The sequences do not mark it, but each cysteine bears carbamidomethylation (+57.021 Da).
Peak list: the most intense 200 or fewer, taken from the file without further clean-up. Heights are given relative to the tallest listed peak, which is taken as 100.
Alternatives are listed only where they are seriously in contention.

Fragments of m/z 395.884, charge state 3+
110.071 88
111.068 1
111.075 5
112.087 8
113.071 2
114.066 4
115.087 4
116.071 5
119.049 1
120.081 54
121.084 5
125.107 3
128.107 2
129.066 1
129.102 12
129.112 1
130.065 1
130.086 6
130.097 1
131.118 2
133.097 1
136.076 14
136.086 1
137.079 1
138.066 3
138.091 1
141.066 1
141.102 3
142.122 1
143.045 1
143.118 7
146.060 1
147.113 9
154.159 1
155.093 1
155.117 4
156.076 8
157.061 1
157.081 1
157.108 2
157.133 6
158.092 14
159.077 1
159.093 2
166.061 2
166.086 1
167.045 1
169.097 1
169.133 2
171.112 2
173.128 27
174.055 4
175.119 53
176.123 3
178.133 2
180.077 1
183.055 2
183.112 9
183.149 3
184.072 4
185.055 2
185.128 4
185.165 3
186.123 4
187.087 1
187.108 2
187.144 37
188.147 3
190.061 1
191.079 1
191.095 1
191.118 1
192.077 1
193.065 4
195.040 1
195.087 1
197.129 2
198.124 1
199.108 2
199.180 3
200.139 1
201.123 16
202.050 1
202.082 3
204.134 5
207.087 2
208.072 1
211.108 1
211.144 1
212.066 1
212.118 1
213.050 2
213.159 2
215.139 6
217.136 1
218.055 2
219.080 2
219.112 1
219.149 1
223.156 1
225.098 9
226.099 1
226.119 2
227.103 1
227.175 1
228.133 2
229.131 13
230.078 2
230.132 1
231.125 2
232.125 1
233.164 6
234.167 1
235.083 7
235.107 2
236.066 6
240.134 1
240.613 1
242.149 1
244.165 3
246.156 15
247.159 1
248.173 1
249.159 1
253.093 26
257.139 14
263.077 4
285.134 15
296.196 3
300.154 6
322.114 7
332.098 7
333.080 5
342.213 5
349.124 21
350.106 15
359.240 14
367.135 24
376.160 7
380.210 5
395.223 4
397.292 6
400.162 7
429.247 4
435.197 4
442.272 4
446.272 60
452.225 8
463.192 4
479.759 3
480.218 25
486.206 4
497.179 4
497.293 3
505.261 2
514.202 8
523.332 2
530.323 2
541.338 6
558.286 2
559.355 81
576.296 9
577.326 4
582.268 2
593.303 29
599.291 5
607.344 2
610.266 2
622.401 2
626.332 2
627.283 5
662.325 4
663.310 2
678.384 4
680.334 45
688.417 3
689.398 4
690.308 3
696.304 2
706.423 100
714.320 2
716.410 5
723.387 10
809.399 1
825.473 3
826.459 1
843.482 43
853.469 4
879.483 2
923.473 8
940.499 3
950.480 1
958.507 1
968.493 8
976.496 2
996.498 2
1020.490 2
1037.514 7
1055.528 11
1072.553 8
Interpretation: INDHFLSLAR - 0.99
Bonds covered: 9 of 9
Observed mass: 1184.630 Da
Specificity: one end was not made by the enzyme
Labelled peaks:
ion	m/z
y6	706.423
H immonium	110.071
y5	559.355
y4	446.272
F immonium	120.081
y1	175.119
y7	843.482
internal LS-CO	173.128
internal DH	253.093
b4	480.218
internal NDH	367.135
internal LS	201.123
y2	246.156
internal HF	285.134
internal HF-CO	257.139
y3	359.240
y1-NH3	158.092
y2-NH3	229.131
y9-NH3	1055.528
internal DH-CO	225.098
internal LS-H2O	183.112
internal NDHF	514.202
y9	1072.553
R-NH3 immonium	112.087
a4	452.225
internal DHF	400.162
internal LA-CO	157.133
H immonium M+1	111.075
a5	599.291
F immonium M+1	121.084
b5	627.283
y3-NH3	342.213
b4-NH3	463.192
y4-NH3	429.247
y6-NH3	689.398
internal LA	185.128
y1 M+1	176.123
internal ND-CO	202.082
y7-H2O	825.473
y8(2+)	479.759
y6-H2O	688.417
internal ND	230.078
y1-H2O	157.108
b2	228.133
b5-NH3	610.266
y2-NH3 M+1	230.132
y2 M+1	247.159
a2	200.139
b2-NH3	211.108
y7-NH3	826.459
internal DH-CO M+1	226.099
b7-H2O	809.399
R immonium	129.112
y8	958.507
b4(2+)	240.613

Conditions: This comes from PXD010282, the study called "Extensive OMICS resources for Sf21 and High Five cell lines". The study's record names Spodoptera frugiperda and Trichoplusia ni. Experimental condition: strain: Sf21; material: cells; extract: tryptic peptides, high pH reversed-phase prefractionated; method: MaxQuant Andromeda peak list, HCD FTMS. Proteins were proteolysed with trypsin. Fragment m/z values are singly charged equivalents where a charge could be assigned, and as recorded otherwise.